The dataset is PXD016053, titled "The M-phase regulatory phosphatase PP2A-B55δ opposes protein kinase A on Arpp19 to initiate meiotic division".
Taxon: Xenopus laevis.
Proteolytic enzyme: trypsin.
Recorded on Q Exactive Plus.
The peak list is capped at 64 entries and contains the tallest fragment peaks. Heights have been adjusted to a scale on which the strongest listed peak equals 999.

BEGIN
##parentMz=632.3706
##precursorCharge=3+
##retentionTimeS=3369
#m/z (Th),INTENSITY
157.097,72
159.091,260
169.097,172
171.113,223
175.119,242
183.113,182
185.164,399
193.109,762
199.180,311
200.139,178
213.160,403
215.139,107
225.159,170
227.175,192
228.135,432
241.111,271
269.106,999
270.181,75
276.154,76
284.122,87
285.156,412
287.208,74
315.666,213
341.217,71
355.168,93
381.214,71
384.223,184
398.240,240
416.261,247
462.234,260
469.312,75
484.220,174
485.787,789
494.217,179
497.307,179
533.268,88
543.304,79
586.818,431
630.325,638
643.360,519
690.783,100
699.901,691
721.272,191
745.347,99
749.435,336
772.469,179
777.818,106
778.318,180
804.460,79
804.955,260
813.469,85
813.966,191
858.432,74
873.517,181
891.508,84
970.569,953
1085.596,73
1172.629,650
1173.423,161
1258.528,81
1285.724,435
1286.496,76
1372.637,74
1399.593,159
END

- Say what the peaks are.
  175.119: y1 +R; 416.261: y3 +QI; 772.469: y6 +KLD; 873.517: y7 +T; 970.569: y8 +P; 485.787: y8++; 1085.596: y9 +D; 543.304: y9++; 1172.629: y10 +S; 586.818: y10++; 643.360: y11++ +I; 699.901: y12++ +I; 749.435: y13++ +V; 813.469: y14++ +Q; 891.508: y16++ +GV; 171.113: b2 +LG; 270.181: b3 +V; 398.240: b4 +Q; 497.307: b5 +V; 804.460: b15++; 804.955: y14-NH3++; 381.214: b4-NH3; 469.312: a5; 157.097: int. GV; 185.164: int. VI-CO; 199.180: int. II-CO; 200.139: int. VQ-CO; 213.160: int. VI; 227.175: int. II; 228.135: int. VQ; 285.156: int. GVQ; 341.217: int. QVI; 384.223: int. GVQV

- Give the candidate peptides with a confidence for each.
  - LGVQVIISDPTKLDQIR, almost certain

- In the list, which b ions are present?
  b2, b3, b4, b5 and b15.

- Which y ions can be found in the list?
  y1, y3, y6, y7, y8, y9, y10, y11, y12, y13, y14 and y16.

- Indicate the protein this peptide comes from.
  T-complex protein 1 subunit alpha (tcp1.S, Q6NTQ5), residues 248 to 264; it is shared, with other genes numbering 3.